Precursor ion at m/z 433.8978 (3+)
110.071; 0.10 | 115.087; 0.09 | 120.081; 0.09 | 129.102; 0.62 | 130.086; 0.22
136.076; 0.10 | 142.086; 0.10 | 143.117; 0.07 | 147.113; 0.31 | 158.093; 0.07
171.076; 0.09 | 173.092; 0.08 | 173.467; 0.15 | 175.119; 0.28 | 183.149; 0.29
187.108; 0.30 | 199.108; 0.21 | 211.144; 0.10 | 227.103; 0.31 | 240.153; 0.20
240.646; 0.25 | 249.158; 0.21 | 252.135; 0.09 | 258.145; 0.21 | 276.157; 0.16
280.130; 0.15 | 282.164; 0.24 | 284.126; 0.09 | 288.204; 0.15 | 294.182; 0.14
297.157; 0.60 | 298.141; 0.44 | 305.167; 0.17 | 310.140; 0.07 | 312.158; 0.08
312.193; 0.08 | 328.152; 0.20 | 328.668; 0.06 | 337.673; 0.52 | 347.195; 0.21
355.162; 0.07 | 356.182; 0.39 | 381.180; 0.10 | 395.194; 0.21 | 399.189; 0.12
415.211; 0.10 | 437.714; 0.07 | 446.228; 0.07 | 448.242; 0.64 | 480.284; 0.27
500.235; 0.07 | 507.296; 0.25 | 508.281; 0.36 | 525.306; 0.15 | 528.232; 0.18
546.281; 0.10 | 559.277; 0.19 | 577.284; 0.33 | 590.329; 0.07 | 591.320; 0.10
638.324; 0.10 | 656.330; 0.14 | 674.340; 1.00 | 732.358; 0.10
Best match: QK[+58.0055]PITPETAEK (75%)
Explained peaks: y1-H2O = 129.102, y1-NH3 = 130.086, y1 = 147.113, int TA = 173.092, int PI-CO = 183.149, int TP = 199.108, int PI = 211.144, int PE = 227.103, y2-H2O = 258.145, y2 = 276.157, int PIT-H2O = 294.182, b2-H2O = 297.157, b2-NH3 = 298.141, b5-NH3^2 = 305.167, int TPE-H2O = 310.140, int PIT = 312.193, int TPE = 328.152, y6-H2O^2 = 328.668, y6^2 = 337.673, y3 = 347.195, b3-NH3 = 395.194, int PETA = 399.189, y4 = 448.242, b4-H2O = 507.296, b4-NH3 = 508.281, b4 = 525.306, int PETAE = 528.232, y5-H2O = 559.277, y5 = 577.284, y6-H2O = 656.330, y6 = 674.340

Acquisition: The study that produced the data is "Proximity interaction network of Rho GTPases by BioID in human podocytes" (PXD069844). The sample analysed here came from Homo sapiens. Sample conditions: material: immortalized podocytes, streptavidin pulldown; treatment: BioID bait Cdc42; genotype: wild type. Peptides were produced with trypsin as the protease. Acquisition was done on Orbitrap Fusion.